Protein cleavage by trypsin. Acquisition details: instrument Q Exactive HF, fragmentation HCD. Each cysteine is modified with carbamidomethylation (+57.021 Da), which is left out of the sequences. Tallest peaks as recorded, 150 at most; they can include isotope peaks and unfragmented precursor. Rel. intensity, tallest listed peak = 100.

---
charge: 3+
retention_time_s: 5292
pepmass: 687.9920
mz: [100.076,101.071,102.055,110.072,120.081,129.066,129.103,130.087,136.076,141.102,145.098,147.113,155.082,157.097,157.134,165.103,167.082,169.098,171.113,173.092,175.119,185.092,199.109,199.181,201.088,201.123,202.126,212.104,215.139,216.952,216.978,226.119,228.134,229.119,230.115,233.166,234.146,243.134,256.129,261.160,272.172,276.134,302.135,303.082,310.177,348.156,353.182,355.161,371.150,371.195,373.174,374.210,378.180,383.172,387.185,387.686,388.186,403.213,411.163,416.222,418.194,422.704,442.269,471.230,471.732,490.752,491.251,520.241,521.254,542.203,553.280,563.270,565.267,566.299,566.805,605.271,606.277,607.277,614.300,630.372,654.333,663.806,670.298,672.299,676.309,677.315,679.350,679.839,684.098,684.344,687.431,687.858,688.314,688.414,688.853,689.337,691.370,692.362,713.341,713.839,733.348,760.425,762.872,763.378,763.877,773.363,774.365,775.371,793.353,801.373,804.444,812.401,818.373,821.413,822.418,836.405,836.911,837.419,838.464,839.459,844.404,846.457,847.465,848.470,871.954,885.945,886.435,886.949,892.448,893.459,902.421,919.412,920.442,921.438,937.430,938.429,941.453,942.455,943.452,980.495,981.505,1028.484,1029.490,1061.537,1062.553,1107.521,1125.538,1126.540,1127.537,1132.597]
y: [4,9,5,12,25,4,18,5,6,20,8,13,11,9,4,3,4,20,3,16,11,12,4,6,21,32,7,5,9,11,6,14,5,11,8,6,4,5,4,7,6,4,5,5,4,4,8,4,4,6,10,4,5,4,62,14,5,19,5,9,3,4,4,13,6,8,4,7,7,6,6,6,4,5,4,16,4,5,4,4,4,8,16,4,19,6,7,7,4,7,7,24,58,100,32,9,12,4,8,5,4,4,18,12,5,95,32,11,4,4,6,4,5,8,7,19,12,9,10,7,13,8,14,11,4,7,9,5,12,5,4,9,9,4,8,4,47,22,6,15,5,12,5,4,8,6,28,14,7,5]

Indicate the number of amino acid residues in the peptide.
20 residues long.

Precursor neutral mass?
(m/z − 1.00728) × 3 = 2060.954 Da.

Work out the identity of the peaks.
mz,ion
175.119,y1
272.172,y2
403.213,y3
605.271,y5
676.309,y6
773.363,y7
387.185,y7^2
844.404,y8
422.704,y8^2
941.453,y9
471.230,y9^2
1028.484,y10
1125.538,y11
563.270,y11^2
173.092,b2
373.174,b4
520.241,b5
607.277,b6
937.430,b9
378.180,y7-H2O^2
1107.521,y11-H2O
155.082,b2-H2O
226.119,b3-H2O
355.161,b4-H2O
818.373,b8-H2O
919.412,b9-H2O
145.098,a2
141.102,internal PA-CO
157.097,internal PS-CO
167.082,internal PS-H2O
169.098,internal PA
171.113,internal TP-CO
185.092,internal PS
199.109,internal TP
201.088,internal AE
212.104,internal TQ-H2O
230.115,internal TQ
256.129,internal SPA
302.135,internal TAE
348.156,internal AEF
353.182,internal PSPA
418.194,internal STQT
101.071,Q immonium
102.055,E immonium
120.081,F immonium
387.686,y7^2 M+1
388.186,y7^2 M+2
471.732,y9^2 M+1
606.277,y5 M+1
677.315,y6 M+1
774.365,y7 M+1
775.371,y7 M+2
938.429,b9 M+1
942.455,y9 M+1
943.452,y9 M+2
1029.490,y10 M+1
1126.540,y11 M+1
1127.537,y11 M+2

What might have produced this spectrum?
ATAEFSTQTPSPAPASDMPR
Confidence: 0.99
Next best: none

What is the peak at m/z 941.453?
That peak, m/z 941.453, is y9: the last 9 residues (PAPASDMPR), charge 1+.

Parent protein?
Protein bassoon (BSN, Q9UPA5), residues 1500 to 1519.

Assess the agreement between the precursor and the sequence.
Calculation gives m/z 687.9897, hence an error of +3.3 ppm.

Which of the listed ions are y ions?
y1, y2, y3, y5, y6, y7, y8, y9, y10 and y11.